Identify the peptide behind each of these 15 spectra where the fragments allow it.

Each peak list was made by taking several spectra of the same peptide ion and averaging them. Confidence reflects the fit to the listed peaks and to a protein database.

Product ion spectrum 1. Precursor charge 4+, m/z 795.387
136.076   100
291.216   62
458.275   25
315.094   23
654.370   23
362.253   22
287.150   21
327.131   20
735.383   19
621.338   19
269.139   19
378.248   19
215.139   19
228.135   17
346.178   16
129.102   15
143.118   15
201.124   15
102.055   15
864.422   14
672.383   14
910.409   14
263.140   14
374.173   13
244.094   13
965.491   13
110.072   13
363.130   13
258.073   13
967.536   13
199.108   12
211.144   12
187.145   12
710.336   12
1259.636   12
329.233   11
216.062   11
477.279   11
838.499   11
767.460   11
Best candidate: [+144.1021]-AIEYNEQNYTILYC[+57.0215]YEEALGHALTR 90%
Molecular formula: C139[13C]3H212N35[15N]O45S
Monoisotopic mass: 3177.5199 Da
Order taken from the database: A1-I2, Q7-Y13, Y15-E16, G20-R25
Peak labels:
| m/z | ion |
|---|---|
| 654.370 | y6 |
| 767.460 | y7 |
| 838.499 | y8 |
| 967.536 | y9 |
| 1259.636 | y11 |
| 710.336 | y12(2+) |
| 329.233 | b2 |
| 458.275 | b3 |
| 621.338 | b4 |
| 735.383 | b5 |
| 864.422 | b6 |
| 102.055 | immonium E |
| 110.072 | immonium H |
| 136.076 | immonium Y |

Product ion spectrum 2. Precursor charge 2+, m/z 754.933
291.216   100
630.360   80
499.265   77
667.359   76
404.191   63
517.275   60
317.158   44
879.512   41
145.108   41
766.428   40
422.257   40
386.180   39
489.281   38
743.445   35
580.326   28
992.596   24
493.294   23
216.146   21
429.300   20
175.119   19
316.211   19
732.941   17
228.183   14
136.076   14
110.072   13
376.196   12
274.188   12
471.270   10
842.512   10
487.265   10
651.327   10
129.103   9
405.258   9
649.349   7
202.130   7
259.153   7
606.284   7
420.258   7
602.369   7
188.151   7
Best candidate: [+144.1021]-GDSIILVSSAMK[+144.1021] 99%
Molecular formula: C60[13C]6H117N15[15N]2O20S
Monoisotopic mass: 1507.8524 Da
Order taken from the database: none
Peak labels:
| m/z | ion |
|---|---|
| 291.216 | y1 |
| 422.257 | y2 |
| 493.294 | y3 |
| 580.326 | y4 |
| 667.359 | y5 |
| 766.428 | y6 |
| 879.512 | y7 |
| 992.596 | y8 |
| 202.130 | b1 |
| 317.158 | b2 |
| 404.191 | b3 |
| 517.275 | b4 |
| 630.360 | b5 |
| 743.445 | b6 |
| 842.512 | b7 |
| 274.188 | y1-17 |
| 649.349 | y5-18 |
| 386.180 | b3-18 |
| 499.265 | b4-18 |
| 376.196 | a3 |
| 489.281 | a4 |
| 602.369 | a5 |
| 145.108 | whole tag |

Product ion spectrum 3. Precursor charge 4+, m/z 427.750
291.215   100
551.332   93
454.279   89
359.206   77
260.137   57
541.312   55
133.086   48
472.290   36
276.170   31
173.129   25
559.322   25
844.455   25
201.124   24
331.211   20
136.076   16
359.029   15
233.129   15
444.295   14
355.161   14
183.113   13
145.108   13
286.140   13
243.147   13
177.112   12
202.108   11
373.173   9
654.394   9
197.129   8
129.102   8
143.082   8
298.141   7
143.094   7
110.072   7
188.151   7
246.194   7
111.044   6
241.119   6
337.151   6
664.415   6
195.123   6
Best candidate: [+144.1021]-DVISLGDLSLPYK[+144.1021] 99%
Molecular formula: C73[13C]6H130N16[15N]2O23
Monoisotopic mass: 1706.9698 Da
Protein: Plasmepsin IV (PMIV, Q8IM16)
Order taken from the database: L5-D7, L8-S9
Peak labels:
| m/z | ion |
|---|---|
| 291.215 | y1 |
| 454.279 | y2 |
| 551.332 | y3 |
| 276.170 | y3(2+) |
| 664.415 | y4 |
| 260.137 | b1 |
| 359.206 | b2 |
| 472.290 | b3 |
| 559.322 | b4 |
| 844.455 | b7 |
| 541.312 | b4-18 |
| 654.394 | b5-18 |
| 331.211 | a2 |
| 444.295 | a3 |
| 173.129 | int(IS-28) |
| 183.113 | int(IS-18) |
| 201.124 | int(IS) |
| 286.140 | int(LGD) |
| 373.173 | int(SLGD) |
| 136.076 | immonium Y |
| 145.108 | whole tag |

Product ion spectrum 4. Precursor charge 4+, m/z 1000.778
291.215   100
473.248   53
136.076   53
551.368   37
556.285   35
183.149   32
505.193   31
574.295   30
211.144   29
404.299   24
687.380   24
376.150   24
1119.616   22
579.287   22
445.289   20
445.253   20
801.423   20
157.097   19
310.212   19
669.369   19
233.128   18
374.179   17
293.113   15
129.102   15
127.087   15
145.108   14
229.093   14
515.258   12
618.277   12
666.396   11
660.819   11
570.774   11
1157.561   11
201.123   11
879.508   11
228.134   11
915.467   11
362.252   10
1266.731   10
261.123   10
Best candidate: [+144.1021]-DNVTLNNNQYELSLPYDEIQLIK[+144.1021]DNVDFIK[+144.1021] 90%
Molecular formula: C171[13C]9H283N42[15N]3O57
Monoisotopic mass: 3999.0842 Da
Order taken from the database: D1-N2, N8-Q9, Y10-L14, P15-I22, K23-D24, N25-V26
Peak labels:
| m/z | ion |
|---|---|
| 291.215 | y1 |
| 404.299 | y2 |
| 551.368 | y3 |
| 666.396 | y4 |
| 879.508 | y6 |
| 1266.731 | y8 |
| 1119.616 | y16(2+) |
| 374.179 | b2 |
| 473.248 | b3 |
| 574.295 | b4 |
| 687.380 | b5 |
| 801.423 | b6 |
| 915.467 | b7 |
| 1157.561 | b9 |
| 556.285 | b4-18 |
| 669.369 | b5-18 |
| 445.253 | a3 |
| 183.149 | int(LP-28) |
| 201.123 | int(VT) |
| 211.144 | int(LP) |
| 228.134 | int(LN) |
| 229.093 | int(NN) |
| 233.128 | int(PY-28) |
| 261.123 | int(PY) |
| 293.113 | int(YE) |
| 376.150 | int(PYD) |
| 505.193 | int(PYDE) |
| 618.277 | int(PYDEI) |
| 136.076 | immonium Y |
| 145.108 | whole tag |

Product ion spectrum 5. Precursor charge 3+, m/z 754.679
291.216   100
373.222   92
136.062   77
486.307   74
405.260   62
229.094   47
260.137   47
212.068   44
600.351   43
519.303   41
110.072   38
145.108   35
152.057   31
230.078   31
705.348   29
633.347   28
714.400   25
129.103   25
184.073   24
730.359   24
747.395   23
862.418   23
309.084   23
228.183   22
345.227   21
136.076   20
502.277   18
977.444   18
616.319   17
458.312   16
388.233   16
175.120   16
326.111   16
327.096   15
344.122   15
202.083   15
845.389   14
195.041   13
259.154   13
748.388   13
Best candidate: [+144.1021]-DIINNNDNNNDDNNNNK[+144.1021] 99%
Molecular formula: C82[13C]6H140N30[15N]2O38
Monoisotopic mass: 2261.0148 Da
Order taken from the database: N6-N10
Peak labels:
| m/z | ion |
|---|---|
| 291.216 | y1 |
| 405.260 | y2 |
| 519.303 | y3 |
| 633.347 | y4 |
| 747.395 | y5 |
| 862.418 | y6 |
| 977.444 | y7 |
| 260.137 | b1 |
| 373.222 | b2 |
| 486.307 | b3 |
| 600.351 | b4 |
| 714.400 | b5 |
| 388.233 | y2-17 |
| 502.277 | y3-17 |
| 616.319 | y4-17 |
| 730.359 | y5-17 |
| 845.389 | y6-17 |
| 345.227 | a2 |
| 458.312 | a3 |
| 202.083 | int(ND-28) |
| 229.094 | int(NN) |
| 230.078 | int(ND) |
| 344.122 | int(NND) |
| 145.108 | whole tag |
| 748.388 | y5 isotope |

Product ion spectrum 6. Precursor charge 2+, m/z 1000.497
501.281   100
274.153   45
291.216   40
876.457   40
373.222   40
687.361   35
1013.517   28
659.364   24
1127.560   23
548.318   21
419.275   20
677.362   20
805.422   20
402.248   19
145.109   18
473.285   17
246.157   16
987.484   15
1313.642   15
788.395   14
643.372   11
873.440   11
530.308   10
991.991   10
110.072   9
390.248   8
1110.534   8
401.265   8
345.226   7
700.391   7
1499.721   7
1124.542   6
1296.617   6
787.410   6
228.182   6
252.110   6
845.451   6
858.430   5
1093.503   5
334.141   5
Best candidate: [+144.1021]-EVQWWNHAQEEQK[+144.1021] 99%
Molecular formula: C84[13C]6H130N24[15N]2O26
Monoisotopic mass: 1998.9792 Da
Order taken from the database: none
Peak labels:
| m/z | ion |
|---|---|
| 291.216 | y1 |
| 419.275 | y2 |
| 548.318 | y3 |
| 677.362 | y4 |
| 805.422 | y5 |
| 876.457 | y6 |
| 1013.517 | y7 |
| 1127.560 | y8 |
| 1313.642 | y9 |
| 1499.721 | y10 |
| 274.153 | b1 |
| 373.222 | b2 |
| 501.281 | b3 |
| 687.361 | b4 |
| 873.440 | b5 |
| 987.484 | b6 |
| 1124.542 | b7 |
| 401.265 | y2-18 |
| 402.248 | y2-17 |
| 530.308 | y3-18 |
| 787.410 | y5-18 |
| 788.395 | y5-17 |
| 1110.534 | y8-17 |
| 1296.617 | y9-17 |
| 246.157 | a1 |
| 345.226 | a2 |
| 473.285 | a3 |
| 659.364 | a4 |
| 845.451 | a5 |
| 991.991 | prec-17(2+) |
| 252.110 | int(NH) |
| 110.072 | immonium H |
| 145.109 | whole tag |

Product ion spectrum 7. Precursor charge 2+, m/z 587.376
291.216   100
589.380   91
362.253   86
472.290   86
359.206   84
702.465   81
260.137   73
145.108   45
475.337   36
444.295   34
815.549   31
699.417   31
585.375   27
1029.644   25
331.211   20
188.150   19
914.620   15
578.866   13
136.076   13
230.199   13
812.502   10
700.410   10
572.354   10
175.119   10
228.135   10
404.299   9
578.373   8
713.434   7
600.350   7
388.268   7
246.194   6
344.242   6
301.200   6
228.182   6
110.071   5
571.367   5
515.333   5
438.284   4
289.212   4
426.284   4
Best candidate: [+144.1021]-DVIINIAK[+144.1021] 99%
Molecular formula: C48[13C]6H96N12[15N]2O14
Monoisotopic mass: 1172.7372 Da
Order taken from the database: none
Peak labels:
| m/z | ion |
|---|---|
| 291.216 | y1 |
| 362.253 | y2 |
| 475.337 | y3 |
| 589.380 | y4 |
| 702.465 | y5 |
| 815.549 | y6 |
| 914.620 | y7 |
| 260.137 | b1 |
| 359.206 | b2 |
| 472.290 | b3 |
| 585.375 | b4 |
| 699.417 | b5 |
| 812.502 | b6 |
| 344.242 | y2-18 |
| 571.367 | y4-18 |
| 572.354 | y4-17 |
| 331.211 | a2 |
| 444.295 | a3 |
| 578.373 | prec-18(2+) |
| 578.866 | prec-17(2+) |
| 228.135 | int(IN) |
| 145.108 | whole tag |
| 700.410 | b5 isotope |

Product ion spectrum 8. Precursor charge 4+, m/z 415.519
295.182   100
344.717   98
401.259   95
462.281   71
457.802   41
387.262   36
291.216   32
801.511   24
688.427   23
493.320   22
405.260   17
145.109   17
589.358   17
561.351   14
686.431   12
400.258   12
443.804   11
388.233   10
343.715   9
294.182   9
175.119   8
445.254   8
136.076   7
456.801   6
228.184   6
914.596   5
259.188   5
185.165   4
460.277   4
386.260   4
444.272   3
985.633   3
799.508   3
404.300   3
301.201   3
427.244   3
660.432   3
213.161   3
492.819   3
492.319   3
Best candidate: [+144.1021]-GK[+144.1021]DVIIALVGNK[+144.1021] 99%
Molecular formula: C67[13C]9H135N18[15N]3O19
Monoisotopic mass: 1658.0456 Da
Order taken from the database: G1-D3
Peak labels:
| m/z | ion |
|---|---|
| 291.216 | y1 |
| 405.260 | y2 |
| 462.281 | y3 |
| 561.351 | y4 |
| 589.358 | b3 |
| 295.182 | b3(2+) |
| 688.427 | b4 |
| 344.717 | b4(2+) |
| 801.511 | b5 |
| 401.259 | b5(2+) |
| 914.596 | b6 |
| 457.802 | b6(2+) |
| 985.633 | b7 |
| 493.320 | b7(2+) |
| 388.233 | y2-17 |
| 444.272 | y3-18 |
| 445.254 | y3-17 |
| 660.432 | a4 |
| 185.165 | int(VI-28) |
| 213.161 | int(VI) |
| 145.109 | whole tag |

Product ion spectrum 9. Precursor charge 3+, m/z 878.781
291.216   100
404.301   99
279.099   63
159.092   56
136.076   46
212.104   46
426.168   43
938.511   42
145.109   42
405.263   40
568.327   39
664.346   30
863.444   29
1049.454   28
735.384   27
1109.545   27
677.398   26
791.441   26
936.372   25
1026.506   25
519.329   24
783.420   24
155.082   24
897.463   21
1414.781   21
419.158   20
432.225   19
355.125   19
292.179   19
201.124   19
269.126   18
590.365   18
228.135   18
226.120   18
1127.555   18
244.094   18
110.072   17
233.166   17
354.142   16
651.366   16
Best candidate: [+144.1021]-FIYTNNETVQQDVFNSADIK[+144.1021] 99%
Molecular formula: C112[13C]6H180N28[15N]2O38
Monoisotopic mass: 2633.3217 Da
Order taken from the database: T4-N5, V9-V13
Peak labels:
| m/z | ion |
|---|---|
| 291.216 | y1 |
| 404.301 | y2 |
| 519.329 | y3 |
| 590.365 | y4 |
| 677.398 | y5 |
| 791.441 | y6 |
| 938.511 | y7 |
| 292.179 | b1 |
| 405.263 | b2 |
| 568.327 | b3 |
| 783.420 | b5 |
| 897.463 | b6 |
| 1026.506 | b7 |
| 1127.555 | b8 |
| 651.366 | b4-18 |
| 1109.545 | b8-18 |
| 201.124 | int(TV) |
| 228.135 | int(VQ) |
| 244.094 | int(NE) |
| 136.076 | immonium Y |
| 145.109 | whole tag |

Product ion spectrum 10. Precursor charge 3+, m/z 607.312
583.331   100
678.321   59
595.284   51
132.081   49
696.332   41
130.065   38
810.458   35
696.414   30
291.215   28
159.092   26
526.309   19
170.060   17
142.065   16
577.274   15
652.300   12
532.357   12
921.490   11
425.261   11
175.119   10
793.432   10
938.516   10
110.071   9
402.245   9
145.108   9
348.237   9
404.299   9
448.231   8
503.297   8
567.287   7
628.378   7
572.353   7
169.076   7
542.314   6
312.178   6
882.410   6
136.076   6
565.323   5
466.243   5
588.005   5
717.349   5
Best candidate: [+144.1021]-FSSETWQNLGTLHR 99%
Molecular formula: C78[13C]3H122N23[15N]O24
Monoisotopic mass: 1818.9135 Da
Order taken from the database: F1-S3
Peak labels:
| m/z | ion |
|---|---|
| 175.119 | y1 |
| 312.178 | y2 |
| 425.261 | y3 |
| 526.309 | y4 |
| 583.331 | y5 |
| 696.414 | y6 |
| 810.458 | y7 |
| 938.516 | y8 |
| 466.243 | b3 |
| 595.284 | b4 |
| 696.332 | b5 |
| 882.410 | b6 |
| 565.323 | y5-18 |
| 793.432 | y7-17 |
| 921.490 | y8-17 |
| 448.231 | b3-18 |
| 577.274 | b4-18 |
| 678.321 | b5-18 |
| 567.287 | a4 |
| 110.071 | immonium H |
| 159.092 | immonium W |
| 145.108 | whole tag |

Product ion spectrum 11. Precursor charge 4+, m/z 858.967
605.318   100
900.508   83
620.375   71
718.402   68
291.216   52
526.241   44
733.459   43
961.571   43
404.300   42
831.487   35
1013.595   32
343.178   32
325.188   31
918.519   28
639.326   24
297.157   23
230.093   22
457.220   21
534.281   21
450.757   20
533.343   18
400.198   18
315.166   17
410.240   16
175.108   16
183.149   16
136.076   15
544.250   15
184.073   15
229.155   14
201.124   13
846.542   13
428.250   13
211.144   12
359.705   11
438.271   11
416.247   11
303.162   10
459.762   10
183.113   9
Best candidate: [+144.1021]-AFGNALLSIPINLC[+57.0215]NNMGLNSIDIISEIK[+144.1021] 90%
Molecular formula: C146[13C]6H254N38[15N]2O45S2
Monoisotopic mass: 3431.8400 Da
Order taken from the database: A1-N4, I9-I22
Peak labels:
| m/z | ion |
|---|---|
| 291.216 | y1 |
| 404.300 | y2 |
| 533.343 | y3 |
| 620.375 | y4 |
| 733.459 | y5 |
| 846.542 | y6 |
| 961.571 | y7 |
| 534.281 | b4 |
| 605.318 | b5 |
| 718.402 | b6 |
| 831.487 | b7 |
| 918.519 | b8 |
| 900.508 | b8-18 |
| 1013.595 | b9-18 |
| 183.113 | int(LS-18) |
| 183.149 | int(IP-28) |
| 201.124 | int(LS) |
| 211.144 | int(IP) |
| 297.157 | int(LNS-18) |
| 315.166 | int(LNS) |
| 325.188 | int(PIN) |
| 428.250 | int(LNSI) |
| 438.271 | int(IPIN) |

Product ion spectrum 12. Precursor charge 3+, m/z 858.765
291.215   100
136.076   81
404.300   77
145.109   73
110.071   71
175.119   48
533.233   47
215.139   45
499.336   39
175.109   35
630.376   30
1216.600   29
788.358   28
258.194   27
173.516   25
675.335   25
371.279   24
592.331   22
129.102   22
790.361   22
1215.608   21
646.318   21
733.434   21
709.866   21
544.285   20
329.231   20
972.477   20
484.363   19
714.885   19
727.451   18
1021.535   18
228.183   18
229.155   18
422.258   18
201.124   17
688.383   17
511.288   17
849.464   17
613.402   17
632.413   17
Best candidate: [+144.1021]-ADSDITYFVK[+144.1021]QLDDEEIER 90%
Molecular formula: C107[13C]6H176N26[15N]2O40
Monoisotopic mass: 2573.2741 Da
Protein: High molecular weight rhoptry protein 2 (RhopH2, C0H571)
Order taken from the database: A1-D4, T6-V9, Q11-D13, E15-E18
Peak labels:
| m/z | ion |
|---|---|
| 175.119 | y1 |
| 675.335 | y5 |
| 790.361 | y6 |
| 709.866 | y10(2+) |
| 1021.535 | y15(2+) |
| 533.233 | b4 |
| 646.318 | b5 |
| 714.885 | b10(2+) |
| 136.076 | immonium Y |
| 145.109 | whole tag |

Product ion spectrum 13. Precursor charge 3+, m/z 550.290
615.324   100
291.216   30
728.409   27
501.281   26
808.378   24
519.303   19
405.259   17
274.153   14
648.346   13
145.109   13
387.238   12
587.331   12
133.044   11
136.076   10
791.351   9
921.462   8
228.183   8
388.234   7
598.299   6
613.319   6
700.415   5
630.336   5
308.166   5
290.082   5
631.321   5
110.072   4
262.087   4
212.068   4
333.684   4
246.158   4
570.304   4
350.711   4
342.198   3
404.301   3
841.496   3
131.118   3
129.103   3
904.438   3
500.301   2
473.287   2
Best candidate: [+144.1021]-EINNILC[+57.0215]ENNK[+144.1021] 99%
Molecular formula: C63[13C]6H117N19[15N]2O23S
Monoisotopic mass: 1647.8494 Da
Order taken from the database: none
Peak labels:
| m/z | ion |
|---|---|
| 291.216 | y1 |
| 405.259 | y2 |
| 519.303 | y3 |
| 648.346 | y4 |
| 808.378 | y5 |
| 921.462 | y6 |
| 274.153 | b1 |
| 387.238 | b2 |
| 501.281 | b3 |
| 615.324 | b4 |
| 728.409 | b5 |
| 841.496 | b6 |
| 388.234 | y2-17 |
| 630.336 | y4-18 |
| 631.321 | y4-17 |
| 791.351 | y5-17 |
| 904.438 | y6-17 |
| 598.299 | b4-17 |
| 246.158 | a1 |
| 473.287 | a3 |
| 587.331 | a4 |
| 700.415 | a5 |
| 262.087 | int(C[+57.0215]E-28) |
| 290.082 | int(C[+57.0215]E) |
| 133.044 | immonium C(cam) |
| 145.109 | whole tag |

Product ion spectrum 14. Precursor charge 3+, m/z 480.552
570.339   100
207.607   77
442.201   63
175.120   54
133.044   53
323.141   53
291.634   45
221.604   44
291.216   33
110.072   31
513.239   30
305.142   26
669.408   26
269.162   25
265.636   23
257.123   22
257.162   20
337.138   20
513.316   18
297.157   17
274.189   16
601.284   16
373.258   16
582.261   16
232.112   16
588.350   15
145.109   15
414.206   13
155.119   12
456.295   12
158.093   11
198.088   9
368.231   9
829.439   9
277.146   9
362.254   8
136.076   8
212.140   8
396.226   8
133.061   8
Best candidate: [+144.1021]-C[+57.0215]HAC[+57.0215]VGGT[+79.9663]VVR 99%
Molecular formula: C52[13C]3H95N19[15N]O19PS2
Monoisotopic mass: 1438.6332 Da
Order taken from the database: V5-T8
Peak labels:
| m/z | ion |
|---|---|
| 175.120 | y1 |
| 274.189 | y2 |
| 373.258 | y3 |
| 305.142 | b1 |
| 442.201 | b2 |
| 221.604 | b2(2+) |
| 513.239 | b3 |
| 257.123 | b3(2+) |
| 337.138 | b4(2+) |
| 158.093 | y1-17 |
| 257.162 | y2-17 |
| 456.295 | y4-98 |
| 513.316 | y5-98 |
| 570.339 | y6-98 |
| 669.408 | y7-98 |
| 829.439 | y8-98 |
| 277.146 | a1 |
| 414.206 | a2 |
| 110.072 | immonium H |
| 133.044 | immonium C(cam) |
| 145.109 | whole tag |

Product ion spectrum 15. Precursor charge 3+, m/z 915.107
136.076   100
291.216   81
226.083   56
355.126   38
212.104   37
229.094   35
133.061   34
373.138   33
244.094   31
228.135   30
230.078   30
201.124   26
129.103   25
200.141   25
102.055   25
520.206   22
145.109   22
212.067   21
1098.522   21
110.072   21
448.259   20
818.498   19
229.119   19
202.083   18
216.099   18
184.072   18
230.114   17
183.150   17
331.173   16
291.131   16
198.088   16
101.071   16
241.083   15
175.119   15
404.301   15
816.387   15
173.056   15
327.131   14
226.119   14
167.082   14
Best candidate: [+144.1021]-EGLENEVILDEDS[+79.9663]ITEEALEK[+144.1021] 30% or [+144.1021]-EGLENEVILDEDSIT[+79.9663]EEALEK[+144.1021] 30%
The fragments leave the site open.
Peak labels (first sequence):
| m/z | ion |
|---|---|
| 291.216 | y1 |
| 331.173 | b2 |
| 816.387 | b6 |
| 102.055 | immonium E |
| 145.109 | whole tag |

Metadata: The sample was taken from Plasmodium falciparum. Fragmented using HCD.